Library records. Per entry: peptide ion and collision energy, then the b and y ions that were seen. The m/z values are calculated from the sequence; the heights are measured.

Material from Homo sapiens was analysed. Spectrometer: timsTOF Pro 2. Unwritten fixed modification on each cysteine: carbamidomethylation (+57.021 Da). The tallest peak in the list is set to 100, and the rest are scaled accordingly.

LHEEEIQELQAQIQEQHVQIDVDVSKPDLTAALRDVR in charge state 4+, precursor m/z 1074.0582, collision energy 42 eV
274.187 28 y2
507.806 44 y9^2
751.362 31 b6
828.457 42 y15^2
973.976 9 b16^2
1056.076 100 y19^2
1105.611 51 y20^2
1121.547 19 b9
1212.611 32 b20^2

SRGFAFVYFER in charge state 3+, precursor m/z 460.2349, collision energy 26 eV
304.162 19 y2
448.230 17 b4
451.230 20 y3
519.267 30 b5
614.293 100 y4
666.336 51 b6
713.362 34 y5
765.404 24 b7
928.468 27 b8

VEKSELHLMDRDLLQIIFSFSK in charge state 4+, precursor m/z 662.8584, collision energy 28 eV
412.219 25 b7^2
468.245 100 y4
468.761 38 b8^2
573.288 11 b5
615.314 26 y5
669.845 31 b11^2
727.359 61 b12^2
728.398 11 y6
783.901 29 b13^2
791.435 54 y13^2
840.443 51 b14^2
904.472 63 b15^2
1134.606 76 b19^2
1146.606 11 y19^2

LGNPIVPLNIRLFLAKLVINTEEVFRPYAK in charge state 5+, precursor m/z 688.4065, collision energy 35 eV
218.150 98 y2
478.266 28 y4
569.798 100 y9^2
880.504 44 y7
1009.547 78 y8
1138.589 91 y9
1239.637 44 y10

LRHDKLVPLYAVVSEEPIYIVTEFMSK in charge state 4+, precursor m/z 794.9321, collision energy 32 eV
234.145 40 y2
365.185 25 y3
407.251 10 b3
431.767 51 b7^2
477.752 11 y8^2
512.254 54 y4
522.278 21 b4
559.284 51 y9^2
641.296 91 y5
650.373 44 b5
653.885 88 b11^2
664.352 79 y11^2
703.419 22 b12^2
728.873 31 y12^2
742.344 100 y6
752.954 73 b13^2
763.457 48 b6
796.470 49 b14^2
841.412 88 y7
860.991 22 b15^2
862.526 23 b7
925.512 95 b16^2
954.496 81 y8
1030.581 34 b18^2
1112.112 27 b19^2
1117.560 57 y9
1168.654 11 b20^2
1230.644 23 y10
1327.697 41 y11
1333.234 22 b23^2
1405.831 15 b12

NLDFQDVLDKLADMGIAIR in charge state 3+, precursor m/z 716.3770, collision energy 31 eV
228.134 16 b2
330.697 28 y6^2
343.161 54 b3
359.240 40 y3
423.729 36 y8^2
472.324 19 y4
490.230 19 b4
529.346 93 y5
544.318 19 y10^2
594.798 9 b10^2
618.288 19 b5
651.340 16 b11^2
658.374 62 y12^2
660.386 36 y6
707.908 100 y13^2
733.315 30 b6
765.421 64 y14^2
775.413 39 y7
829.451 37 y15^2
846.450 8 y8
902.985 48 y16^2
959.534 46 y9
960.498 95 y17^2
1017.040 36 y18^2
1060.495 22 b9
1087.629 19 y10
1188.589 33 b10
1202.656 10 y11
1301.674 30 b11
1315.740 9 y12
1529.836 18 y14

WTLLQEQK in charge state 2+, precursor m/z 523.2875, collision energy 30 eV
275.171 20 y2
288.134 16 b2
401.218 14 b3
404.214 47 y3
514.302 25 b4
532.273 57 y4
645.357 100 y5
758.441 90 y6
771.404 3 b6
859.488 61 y7
899.462 3 b7

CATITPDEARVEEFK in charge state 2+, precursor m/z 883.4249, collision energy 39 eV
294.181 53 y2
333.123 65 b3
446.207 17 b4
547.254 17 b5
552.266 71 y4
651.335 100 y5
759.334 31 b7
807.436 68 y6
878.473 82 y7
1007.516 38 y8
1219.595 72 y10
1320.643 32 y11
1472.669 43 b13

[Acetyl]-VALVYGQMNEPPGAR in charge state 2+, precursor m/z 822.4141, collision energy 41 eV
497.283 100 y5
626.326 24 y6
740.369 34 y7
871.409 31 y8
999.468 43 y9
1056.489 47 y10
1219.552 34 y11
1318.621 9 y12
1431.705 30 y13
1502.742 22 y14